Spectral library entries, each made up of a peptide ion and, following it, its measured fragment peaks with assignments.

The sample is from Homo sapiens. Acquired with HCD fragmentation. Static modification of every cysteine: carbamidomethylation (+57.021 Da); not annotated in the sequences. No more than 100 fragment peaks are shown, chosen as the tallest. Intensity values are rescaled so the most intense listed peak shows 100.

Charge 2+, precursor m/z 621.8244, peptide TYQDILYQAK
101.071 (21) <imm Q>
102.055 (3)
110.072 (4)
115.087 (5)
120.081 (32)
129.102 (19) <y1-H2O>
130.086 (6) <y1-NH3>
134.898 (3)
136.076 (32) <imm Y>
141.065 (3)
147.113 (21) <y1>
155.082 (4)
159.113 (3)
173.129 (4)
185.165 (3)
199.071 (4)
199.108 (3)
201.123 (12) <y2-NH3>
208.521 (3)
216.098 (12) <QD-CO internal>
217.134 (5)
218.150 (5) <y2>
228.135 (3)
229.118 (5) <DI internal>
233.164 (14)
237.123 (100) <a2>
244.092 (12) <QD internal>
245.129 (7)
260.196 (3)
261.159 (5)
265.118 (14) <b2>
277.119 (3)
283.143 (3)
312.154 (4)
319.718 (3)
326.173 (4)
328.199 (4) <y3-H2O>
329.182 (4) <y3-NH3>
346.126 (3)
346.207 (14) <y3>
357.176 (10) <QDI internal>
404.802 (3)
407.157 (5) <YQD internal>
453.231 (4)
480.762 (20) <y8-H2O++>
509.272 (22) <y4>
535.786 (6)
555.495 (3)
559.320 (6)
624.889 (3)
707.313 (4)
735.435 (12) <y6>
786.449 (5)
818.409 (3)
823.382 (4)
850.464 (30) <y7>
935.426 (5)
961.499 (19) <y8-NH3>
978.520 (17) <y8>
981.453 (12)
Confidence: confident

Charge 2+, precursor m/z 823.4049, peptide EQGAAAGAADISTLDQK
129.066 (15) <GA internal>
129.102 (4) <y1-H2O>
143.081 (2) <AA internal>
147.076 (6)
147.113 (4) <y1>
200.103 (8) <GAA internal>
201.086 (10)
212.102 (3)
214.082 (4)
222.087 (5)
223.071 (4)
227.175 (4)
229.118 (3) <DI internal>
240.097 (25) <b2-H2O>
241.081 (4) <b2-NH3>
243.149 (3)
257.124 (5) <QGA internal>
257.161 (5) <y2-H2O>
258.108 (12) <b2>
258.144 (8) <y2-NH3>
269.113 (3)
271.139 (6) <GAAA internal>
275.170 (13) <y2>
280.093 (3)
283.140 (8)
297.118 (69) <b3-H2O>
298.212 (4)
311.134 (14)
315.129 (12) <b3>
323.135 (5)
328.161 (4) <QGAA internal>
329.145 (6)
330.127 (5)
340.160 (25)
351.130 (4)
351.201 (9)
352.204 (9)
354.177 (3)
368.155 (62) <b4-H2O>
371.194 (9) <AADI internal>
372.192 (9)
382.170 (10)
386.165 (11) <b4>
390.197 (16) <y3>
394.169 (5)
399.195 (5)
400.182 (5)
411.198 (5)
412.179 (6)
417.205 (3)
422.166 (6)
427.253 (6)
428.212 (4)
439.192 (49) <b5-H2O>
443.213 (5)
451.275 (6)
457.204 (14) <b5>
470.259 (4)
471.263 (7)
483.222 (4)
493.200 (2)
496.274 (3)
503.280 (10) <y4>
510.229 (21) <b6-H2O>
520.265 (2)
528.234 (8) <b6>
528.306 (3)
556.300 (5)
567.251 (14) <b7-H2O>
581.320 (4)
585.264 (4) <b7>
604.326 (14) <y5>
619.336 (3)
638.288 (7) <b8-H2O>
643.332 (3)
656.302 (5) <b8>
691.359 (35) <y6>
709.327 (4) <b9-H2O>
729.383 (3)
804.444 (22) <y7>
805.428 (4)
806.386 (4)
814.397 (3) <precursor-H2O++>
844.399 (6)
915.447 (4)
919.472 (28) <y8>
920.456 (6)
955.444 (3) <b11>
972.482 (3)
986.475 (3)
990.506 (43) <y9>
1061.542 (23) <y10>
1100.560 (4) <y11-H2O>
1101.546 (3) <y11-NH3>
1118.566 (100) <y11>
1189.602 (64) <y12>
1260.640 (44) <y13>
1262.663 (4)
1331.683 (5) <y14>
1388.699 (20) <y15>
Confidence: confident

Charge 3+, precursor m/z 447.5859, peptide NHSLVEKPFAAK
110.073 (6) <imm H>
117.067 (1)
120.082 (9) <imm F>
129.103 (41) <y1-H2O>
129.112 (2)
130.087 (10) <y1-NH3>
145.062 (5)
147.114 (13) <y1>
149.025 (21)
149.046 (7)
151.043 (2)
167.035 (3)
167.056 (11)
168.058 (2)
169.053 (2)
169.134 (1)
173.129 (4)
183.149 (2)
186.091 (1)
197.130 (1)
201.125 (3) <y2-NH3>
204.100 (1)
207.088 (2)
217.135 (8)
218.152 (6) <y2>
223.065 (2)
224.065 (1)
224.115 (1) <a2>
225.044 (2)
225.099 (2)
227.041 (1)
231.114 (11)
232.096 (2)
235.084 (15) <b2-NH3>
240.135 (10)
245.131 (11)
249.125 (3)
252.111 (25) <b2>
259.108 (2)
262.156 (1)
267.159 (15) <y5++>
289.189 (8) <y3>
300.194 (2) <SLV internal>
303.122 (1)
316.168 (13) <PFA internal>
321.134 (5) <b3-H2O>
322.116 (5) <b3-NH3>
326.986 (2)
331.204 (2) <y6++>
331.700 (7)
339.142 (6) <b3>
341.018 (1)
343.019 (10)
344.996 (2)
351.574 (1)
357.253 (3)
359.030 (19)
359.213 (2)
360.032 (23)
361.029 (100)
366.711 (2)
387.206 (7) <PFAA internal>
395.231 (3)
406.217 (2)
409.571 (2) <y11+++>
417.188 (2)
418.176 (3)
430.233 (1)
431.090 (11)
434.218 (8) <b4-H2O>
435.206 (2) <b4-NH3>
436.254 (8) <y4>
436.566 (5)
441.904 (3) <precursor-NH3+++>
444.264 (2) <KPFA internal>
445.263 (2) <y8++>
452.229 (8) <b4>
452.679 (2)
466.267 (2)
515.300 (2)
528.316 (2)
529.321 (2)
533.312 (36) <y5>
534.324 (9)
545.321 (6) <y10++>
551.296 (9) <b5>
565.339 (3)
615.351 (3)
616.355 (14)
646.286 (1)
661.407 (3) <y6>
662.395 (9)
680.343 (7) <b6>
763.411 (2)
790.453 (2) <y7>
890.517 (2)
Confidence: confident

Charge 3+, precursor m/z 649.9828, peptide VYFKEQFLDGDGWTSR
120.081 (94) <imm F>
129.102 (60)
130.065 (4)
136.076 (100) <imm Y>
145.061 (4) <DG-CO internal>
147.113 (4)
157.098 (5)
158.093 (4) <y1-NH3>
159.092 (15) <imm W>
166.086 (37)
173.056 (4) <DG internal>
175.119 (18) <y1>
177.102 (14)
195.113 (6)
201.123 (4)
219.149 (4)
223.108 (43)
231.149 (5)
233.165 (43) <FL-CO internal>
235.144 (99) <a2>
240.098 (5) <EQ-H2O internal>
240.134 (6) <KE-H2O internal>
244.108 (5) <GW internal>
245.124 (4)
258.109 (11) <EQ internal>
258.144 (5) <KE internal>
261.160 (12) <FL internal>
262.151 (11) <y2>
263.139 (30) <b2>
275.171 (6)
276.171 (26) <FK internal>
283.144 (11) <YF-CO internal>
286.140 (5) <LDG internal>
311.139 (4) <YF internal>
322.176 (7)
346.173 (8) <y3-NH3>
363.199 (32) <y3>
369.177 (6)
386.203 (8) <KEQ internal>
387.167 (7) <EQF-H2O internal>
387.204 (8) <FKE-H2O internal>
405.178 (9) <EQF internal>
405.213 (11) <FKE internal>
410.209 (5) <b3>
446.188 (5)
458.244 (4)
475.253 (6)
488.249 (4)
505.278 (4)
516.245 (10)
517.224 (5)
533.272 (16) <FKEQ internal>
549.278 (13) <y4>
550.264 (4)
561.265 (5)
568.277 (6) <YFKE internal>
588.285 (4) <y5-H2O>
590.276 (9)
604.260 (8)
606.299 (94) <y5>
646.356 (4)
652.348 (9)
663.316 (5)
667.346 (6) <b5>
680.341 (5)
689.347 (12)
696.335 (5)
699.331 (7)
717.340 (10)
721.326 (15) <y6>
755.374 (4)
760.338 (7) <y7-H2O>
761.392 (5)
769.865 (7) <y13++>
777.377 (6)
778.347 (80) <y7>
793.426 (5)
795.405 (20) <b6>
816.409 (6)
836.414 (5)
843.402 (8) <y14++>
846.398 (8)
864.410 (16)
875.363 (12) <y8-H2O>
893.375 (94) <y8>
908.451 (9)
942.469 (14) <b7>
959.480 (7)
977.494 (12)
988.445 (5) <y9-H2O>
1006.459 (26) <y9>
1038.510 (6)
1079.503 (4)
1135.515 (5) <y10-H2O>
1153.526 (18) <y10>
1264.560 (7) <y11-NH3>
1281.585 (10) <y11>
1392.618 (7) <y12-H2O>
1393.602 (4) <y12-NH3>
1410.629 (19) <y12>
Confidence: confident

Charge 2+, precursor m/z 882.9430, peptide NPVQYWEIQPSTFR
115.086 (3)
129.102 (7)
130.086 (5)
136.076 (21) <imm Y>
147.113 (5)
159.092 (10) <imm W>
169.134 (10) <PV-CO internal>
175.119 (21) <y1>
184.108 (11) <a2>
195.077 (11) <b2-NH3>
197.128 (9) <PV internal>
207.113 (12)
212.103 (28) <b2>
227.102 (4)
227.175 (4)
235.108 (16)
244.165 (5)
252.134 (13)
274.119 (4)
277.119 (7)
288.171 (5)
292.129 (7) <QY internal>
293.161 (19) <b3-H2O>
294.145 (51) <b3-NH3>
306.144 (4)
311.171 (57) <b3>
316.129 (10) <WE internal>
322.187 (4) <y2>
325.187 (25) <PVQ internal>
326.207 (5)
333.192 (7)
339.166 (6)
343.144 (12)
350.149 (4) <YW internal>
355.161 (7)
363.167 (5)
394.209 (5)
396.188 (17)
400.165 (6)
400.266 (31)
405.177 (10)
421.218 (4) <b4-H2O>
422.204 (18) <b4-NH3>
429.212 (6) <WEI internal>
439.230 (16) <b4>
443.239 (6)
461.251 (4)
466.193 (4)
479.194 (9) <YWE internal>
488.251 (4) <PVQY internal>
493.242 (11) <y4-NH3>
510.264 (5) <y4>
514.249 (4)
551.281 (7)
568.236 (5)
585.264 (5) <b5-NH3>
590.294 (14) <y5-NH3>
602.291 (7) <b5>
603.328 (4)
607.249 (4) <QYWE internal>
607.319 (54) <y5>
624.277 (4)
687.343 (5)
709.323 (7)
717.364 (4) <y6-H2O>
718.351 (9) <y6-NH3>
735.378 (29) <y6>
798.378 (17)
848.463 (30) <y7>
853.403 (6)
911.529 (24)
912.533 (35)
946.399 (3)
959.487 (5) <y8-H2O>
977.504 (49) <y8>
1010.487 (4)
1024.607 (5)
1079.508 (4)
1090.952 (4)
1123.564 (6)
1138.651 (4)
1139.646 (5)
1140.654 (7)
1144.332 (4)
1146.542 (4)
1163.582 (79) <y9>
1277.592 (4)
1305.584 (7)
1308.615 (6)
1326.647 (100) <y10>
1367.735 (4)
1373.654 (7)
1405.646 (7)
1433.639 (7)
1436.682 (8)
1437.674 (26) <y11-NH3>
1454.705 (69) <y11>
1460.685 (5)
1553.780 (12) <y12>
1554.891 (3)
Confidence: confident

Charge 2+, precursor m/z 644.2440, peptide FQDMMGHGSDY
101.071 (2) <imm Q>
102.055 (4)
103.055 (3)
104.053 (2) <imm M>
110.072 (13) <imm H>
120.081 (100) <imm F>
129.102 (9)
130.087 (2)
136.076 (24) <imm Y>
137.117 (4)
147.113 (4)
157.133 (3)
159.092 (2)
165.055 (3)
165.102 (45)
167.093 (2) <GH-CO internal>
173.128 (3)
175.119 (5)
182.081 (7) <y1>
185.128 (3)
186.091 (2)
195.089 (6) <GH internal>
199.107 (2)
199.180 (3)
201.123 (3)
215.139 (3)
217.082 (1)
227.067 (2)
227.102 (3)
235.107 (5)
242.080 (8)
244.093 (6) <QD internal>
248.139 (3) <a2>
249.161 (2)
251.102 (2)
259.108 (15) <b2-NH3>
272.172 (3)
276.134 (29) <b2>
277.133 (3)
288.119 (1)
297.108 (7) <y2>
326.129 (2) <MGH internal>
348.192 (3)
374.134 (5) <b3-NH3>
391.161 (19) <b3>
397.145 (2) <HGSD internal>
429.176 (2)
436.205 (2)
441.159 (2) <y4>
446.204 (2)
454.168 (5)
457.170 (2) <MMGH internal>
471.164 (2)
532.253 (2)
544.198 (7)
545.194 (3) <b10-NH3++>
554.197 (2)
558.293 (2)
560.201 (2)
561.700 (5) <y10-H2O++>
572.194 (9)
578.220 (13) <y5>
580.321 (2)
585.207 (3)
600.202 (4)
601.215 (3)
617.226 (3) <y6-H2O>
626.714 (2)
627.211 (2)
629.215 (5)
635.240 (18) <y6>
683.214 (2)
692.336 (2)
709.324 (2)
716.245 (6)
718.342 (3)
748.255 (2)
766.283 (14) <y7>
831.274 (12)
847.358 (3)
855.393 (2)
863.393 (2)
871.400 (2)
879.296 (2)
897.321 (13) <y8>
899.302 (2)
934.438 (2)
942.298 (6)
959.343 (1)
991.362 (2)
994.338 (9) <y9-H2O>
1012.349 (49) <y9>
1048.463 (2)
1073.466 (3)
1105.370 (3)
1106.398 (4) <b10>
1122.393 (2) <y10-H2O>
1123.379 (11) <y10-NH3>
1140.409 (3) <y10>
1141.398 (2)
Confidence: confident